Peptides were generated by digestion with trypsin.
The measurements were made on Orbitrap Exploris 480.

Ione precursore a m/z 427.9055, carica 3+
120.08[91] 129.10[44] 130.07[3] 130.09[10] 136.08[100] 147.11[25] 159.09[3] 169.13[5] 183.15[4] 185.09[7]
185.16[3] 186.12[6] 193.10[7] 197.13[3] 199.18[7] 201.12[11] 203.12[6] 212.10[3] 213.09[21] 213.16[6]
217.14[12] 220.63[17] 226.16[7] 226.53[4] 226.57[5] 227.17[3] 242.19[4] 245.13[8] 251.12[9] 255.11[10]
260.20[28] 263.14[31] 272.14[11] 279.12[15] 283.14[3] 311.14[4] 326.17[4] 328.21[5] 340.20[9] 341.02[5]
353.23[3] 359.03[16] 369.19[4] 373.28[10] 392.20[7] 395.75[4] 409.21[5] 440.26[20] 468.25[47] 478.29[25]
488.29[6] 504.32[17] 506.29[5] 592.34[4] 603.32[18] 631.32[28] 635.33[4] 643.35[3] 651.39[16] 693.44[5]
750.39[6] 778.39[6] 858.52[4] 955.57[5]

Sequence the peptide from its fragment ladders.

The neutral mass calculated from the precursor m/z 427.9055 and charge 3+ is 1280.695 Da.

y series | from C-terminus | start H2O + H+ (19.018):
y1 147.11: +128.09 = K
y2 260.20: +113.09 = L/I
y3 373.28: +113.08 = L/I
y4 504.32: +131.04 = M
y5 651.39: +147.07 = F
What remains between the final y ion and the whole peptide (MH+)? 630.31 = a gap that this step does not resolve

Start at 1.007 (a proton) and follow the b series from the N-terminus:
b2 272.14: +271.13 = a gap (could be D + R, in either order)
b3 369.19: +97.05 = P
b4 468.25: +99.06 = V
b5 631.32: +163.07 = Y
b6 778.39: +147.07 = F

Partial sequence: [gap 271.13]PVYFMLLK. Any L could be I.

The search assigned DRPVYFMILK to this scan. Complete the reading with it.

DR accounts for the 271.13 gap (calc. 271.128).
Whole peptide: calculated 1280.695 Da, measured 1280.695.

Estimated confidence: 99%
What each peak is:
136.08 immonium Y
120.08 immonium F
468.25 b(4)+
129.10 y(1)-H2O+
263.14 int VY
631.32 b(5)+
260.20 y(2)+
147.11 y(1)+
440.26 a(4)+
603.32 a(5)+
504.32 y(4)+
651.39 y(5)+
279.12 int FM
217.14 int MI-CO
272.14 b(2)+
373.28 y(3)+
255.11 b(2)-NH3+
130.09 y(1)-NH3+
251.12 int FM-CO
245.13 int MI
392.20 int FMI
199.18 int IL-CO
778.39 b(6)+
750.39 a(6)+
169.13 int PV-CO
311.14 int YF
369.19 b(3)+
242.19 y(2)-H2O+
353.23 int RPV
197.13 int PV
227.17 int IL
283.14 int YF-CO